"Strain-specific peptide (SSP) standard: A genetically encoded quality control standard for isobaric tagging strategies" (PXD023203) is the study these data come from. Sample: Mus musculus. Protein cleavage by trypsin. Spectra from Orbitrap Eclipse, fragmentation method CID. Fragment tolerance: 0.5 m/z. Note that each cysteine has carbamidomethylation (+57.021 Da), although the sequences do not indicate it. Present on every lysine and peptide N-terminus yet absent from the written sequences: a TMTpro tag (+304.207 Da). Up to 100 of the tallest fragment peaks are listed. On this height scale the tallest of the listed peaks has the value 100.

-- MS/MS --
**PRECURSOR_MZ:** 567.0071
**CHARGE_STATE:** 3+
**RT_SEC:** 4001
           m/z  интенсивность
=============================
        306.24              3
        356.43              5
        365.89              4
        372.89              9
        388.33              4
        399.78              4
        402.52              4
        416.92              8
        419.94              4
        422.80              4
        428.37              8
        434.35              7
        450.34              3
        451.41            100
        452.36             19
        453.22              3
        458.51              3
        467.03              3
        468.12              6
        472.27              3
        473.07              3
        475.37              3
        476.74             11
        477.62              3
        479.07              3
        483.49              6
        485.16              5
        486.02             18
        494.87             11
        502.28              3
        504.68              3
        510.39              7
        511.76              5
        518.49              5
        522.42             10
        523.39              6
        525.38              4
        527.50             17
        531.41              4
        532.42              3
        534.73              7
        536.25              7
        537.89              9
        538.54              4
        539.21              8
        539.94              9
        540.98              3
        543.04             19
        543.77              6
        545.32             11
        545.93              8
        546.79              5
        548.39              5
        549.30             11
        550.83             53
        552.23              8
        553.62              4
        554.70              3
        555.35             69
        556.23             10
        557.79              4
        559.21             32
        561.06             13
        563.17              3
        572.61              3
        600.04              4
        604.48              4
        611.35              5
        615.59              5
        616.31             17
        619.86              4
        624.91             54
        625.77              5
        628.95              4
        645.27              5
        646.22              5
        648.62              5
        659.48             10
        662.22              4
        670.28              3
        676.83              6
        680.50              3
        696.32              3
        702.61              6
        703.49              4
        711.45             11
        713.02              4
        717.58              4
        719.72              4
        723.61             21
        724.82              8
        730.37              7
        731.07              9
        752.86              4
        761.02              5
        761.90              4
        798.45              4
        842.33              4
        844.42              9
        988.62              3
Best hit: AVLAANGSM(+15.99)LK (confidence 99%)
Explained intensity: 29% | Backbone bonds with an ion: 6 of 10 | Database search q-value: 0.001 | Precursor neutral mass: 1697.999 Da | Stretches of unproven order: A1-V2, L3-A4, A5-N6, M9-L10
Identified fragments:
| m/z | ion |
|---|---|
| 428.37 | y5++ |
| 451.41 | y1+ or b7++ |
| 475.37 | b2+ |
| 494.87 | b8++ |
| 559.21 | b9-H2O++ |
| 561.06 | prec-H2O+++ |
| 624.91 | b10++ |
| 659.48 | b4+ |
| 711.45 | y3+ |
| 798.45 | y4+ |
| 844.42 | b6+ |
| 988.62 | b8+ |